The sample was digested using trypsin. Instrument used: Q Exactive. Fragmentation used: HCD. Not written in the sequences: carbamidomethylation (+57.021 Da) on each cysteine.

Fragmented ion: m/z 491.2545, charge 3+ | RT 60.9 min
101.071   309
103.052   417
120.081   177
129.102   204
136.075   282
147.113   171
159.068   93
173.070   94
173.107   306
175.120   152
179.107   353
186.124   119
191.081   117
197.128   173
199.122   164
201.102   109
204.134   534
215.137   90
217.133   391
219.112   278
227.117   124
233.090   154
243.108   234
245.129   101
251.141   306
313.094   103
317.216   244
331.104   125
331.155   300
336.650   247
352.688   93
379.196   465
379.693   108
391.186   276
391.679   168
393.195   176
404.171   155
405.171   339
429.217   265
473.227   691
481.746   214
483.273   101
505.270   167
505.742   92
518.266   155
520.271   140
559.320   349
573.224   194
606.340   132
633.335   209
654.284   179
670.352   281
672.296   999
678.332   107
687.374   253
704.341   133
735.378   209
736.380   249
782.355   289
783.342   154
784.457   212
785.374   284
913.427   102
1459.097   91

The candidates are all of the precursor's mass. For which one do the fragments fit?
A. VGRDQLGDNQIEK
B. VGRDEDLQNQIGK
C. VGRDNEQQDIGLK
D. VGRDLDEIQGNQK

VGRDEDLQNQIGK, candidate B. b and y ions that find a matching peak: 1 for A, 10 for B, 2 for C and 4 for D.

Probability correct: 0.99
Interpreted peaks: imm. Q at 101.07, a2 at 129.10, y1 at 147.11, y2-H2O at 186.12, y2 at 204.13, y3 at 317.22, b6^2 at 336.65, b7^2 at 393.20, y5 at 559.32, b6-H2O at 654.28, y6-NH3 at 670.35, b6 at 672.30, y12-NH3^2 at 678.33, y6 at 687.37, p^2 at 736.38, b7 at 785.37, b8 at 913.43